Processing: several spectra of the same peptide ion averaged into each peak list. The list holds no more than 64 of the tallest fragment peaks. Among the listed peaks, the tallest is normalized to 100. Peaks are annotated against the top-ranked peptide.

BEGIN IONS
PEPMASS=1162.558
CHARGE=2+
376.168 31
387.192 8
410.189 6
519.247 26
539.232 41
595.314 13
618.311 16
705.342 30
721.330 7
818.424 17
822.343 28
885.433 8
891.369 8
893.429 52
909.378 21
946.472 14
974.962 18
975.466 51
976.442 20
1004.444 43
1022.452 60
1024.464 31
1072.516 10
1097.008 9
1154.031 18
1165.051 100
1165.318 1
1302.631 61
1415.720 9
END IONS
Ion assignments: 519.247 y4; 618.311 y5; 705.342 y6; 818.424 y7; 946.472 y8; 1302.631 y11; 1415.720 y12; 893.429 y16²⁺; 974.962 y17²⁺; 1097.008 y19²⁺; 376.168 b3; 539.232 b4; 822.343 b7; 909.378 b8; 1022.452 b9; 891.369 b8-H2O; 1004.444 b9-H2O; 1154.031 precursor-NH3²⁺
Likeliest peptide: MLMYPDASIPVC[+57.0215]QLSVQTDR
Match confidence: 0.99
Other contenders: none close
Chemical formula: C99H162N26O32S3 | Share of listed intensity explained: 66%

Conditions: Species sampled: Zea mays. Fragmentation mode: CID.